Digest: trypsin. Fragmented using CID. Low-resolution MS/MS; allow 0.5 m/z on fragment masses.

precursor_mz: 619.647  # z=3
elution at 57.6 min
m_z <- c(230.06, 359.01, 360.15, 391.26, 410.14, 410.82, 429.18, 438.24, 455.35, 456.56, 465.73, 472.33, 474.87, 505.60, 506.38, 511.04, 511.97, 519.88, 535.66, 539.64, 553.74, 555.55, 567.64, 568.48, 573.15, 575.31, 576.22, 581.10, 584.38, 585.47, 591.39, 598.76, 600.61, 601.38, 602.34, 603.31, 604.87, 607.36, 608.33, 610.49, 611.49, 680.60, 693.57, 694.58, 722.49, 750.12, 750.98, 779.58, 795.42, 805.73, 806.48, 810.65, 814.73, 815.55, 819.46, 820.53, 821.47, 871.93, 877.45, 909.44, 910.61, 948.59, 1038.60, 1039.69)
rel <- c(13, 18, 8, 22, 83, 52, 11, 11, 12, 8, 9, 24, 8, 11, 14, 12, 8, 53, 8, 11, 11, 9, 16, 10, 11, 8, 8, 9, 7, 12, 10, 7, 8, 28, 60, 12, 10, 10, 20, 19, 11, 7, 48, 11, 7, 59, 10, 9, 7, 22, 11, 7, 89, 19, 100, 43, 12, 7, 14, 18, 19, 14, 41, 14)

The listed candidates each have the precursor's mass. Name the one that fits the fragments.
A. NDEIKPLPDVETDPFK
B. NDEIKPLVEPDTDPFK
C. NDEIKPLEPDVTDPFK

Choice B, NDEIKPLVEPDTDPFK. Count the b and y ions that match: 14 for A, 23 for B and 16 for C.

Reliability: very strong
Peak assignments: {"230.06": "b2", "359.01": "b3", "391.26": "y3", "410.14": "y7^2", "455.35": "b8^2 or b4-NH3", "472.33": "b4", "474.87": "y8^2", "506.38": "y4", "511.04": "b9-H2O^2", "519.88": "b9^2", "581.10": "y10^2", "607.36": "y5", "693.57": "y12^2", "722.49": "y6", "750.12": "y13^2", "810.65": "b7", "814.73": "y14^2", "819.46": "y7", "820.53": "y7 M+1", "871.93": "y15^2", "909.44": "b8", "948.59": "y8", "1038.60": "b9", "1039.69": "b9 M+1"}